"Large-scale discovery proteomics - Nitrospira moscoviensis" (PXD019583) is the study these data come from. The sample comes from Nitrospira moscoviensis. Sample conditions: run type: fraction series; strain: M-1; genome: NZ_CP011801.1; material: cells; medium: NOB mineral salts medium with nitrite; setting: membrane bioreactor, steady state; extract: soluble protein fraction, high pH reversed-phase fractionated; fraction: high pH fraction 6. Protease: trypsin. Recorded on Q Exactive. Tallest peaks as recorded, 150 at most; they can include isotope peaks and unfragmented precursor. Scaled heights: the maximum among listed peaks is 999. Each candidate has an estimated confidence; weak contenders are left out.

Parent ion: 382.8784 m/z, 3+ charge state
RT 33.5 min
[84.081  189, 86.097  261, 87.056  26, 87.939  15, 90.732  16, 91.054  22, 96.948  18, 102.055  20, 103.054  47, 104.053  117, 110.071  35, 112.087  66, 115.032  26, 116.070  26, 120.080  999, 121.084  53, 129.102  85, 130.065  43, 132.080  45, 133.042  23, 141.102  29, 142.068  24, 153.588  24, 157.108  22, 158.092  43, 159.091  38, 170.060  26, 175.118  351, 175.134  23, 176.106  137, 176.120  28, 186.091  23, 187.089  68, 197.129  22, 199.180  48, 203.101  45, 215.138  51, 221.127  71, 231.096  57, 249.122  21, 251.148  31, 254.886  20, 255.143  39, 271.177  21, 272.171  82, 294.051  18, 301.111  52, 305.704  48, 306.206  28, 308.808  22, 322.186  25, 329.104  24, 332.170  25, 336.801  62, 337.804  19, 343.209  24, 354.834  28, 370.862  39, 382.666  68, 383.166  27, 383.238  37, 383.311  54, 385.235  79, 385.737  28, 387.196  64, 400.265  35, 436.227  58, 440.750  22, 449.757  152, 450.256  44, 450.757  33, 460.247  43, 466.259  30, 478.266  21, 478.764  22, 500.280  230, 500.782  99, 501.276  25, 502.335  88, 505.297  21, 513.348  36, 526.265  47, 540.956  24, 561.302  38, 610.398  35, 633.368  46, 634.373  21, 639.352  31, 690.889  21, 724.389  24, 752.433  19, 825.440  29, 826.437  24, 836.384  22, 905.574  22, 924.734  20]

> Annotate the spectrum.
86.10 imm(L/I)
102.06 imm(E)
112.09 imm(R-17)
120.08 imm(F)
121.08 imm(F) isotope
157.11 y1-18
158.09 y1-17
175.12 y1
176.12 y1 isotope
203.10 internal TE-28
221.13 a2
231.10 internal TE
249.12 b2
385.24 y6(2+)
385.74 y6(2+) isotope
387.20 y3
440.75 y7-18(2+)
449.76 y7(2+)
450.26 y7(2+) isotope
450.76 y7(2+) 2nd isotope
500.28 y8(2+)
500.78 y8(2+) isotope
526.27 y4-17
639.35 y5-17
752.43 y6-17

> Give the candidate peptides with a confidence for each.
FTELIRPDR
Confidence: confident, 99%

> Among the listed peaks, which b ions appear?
b2.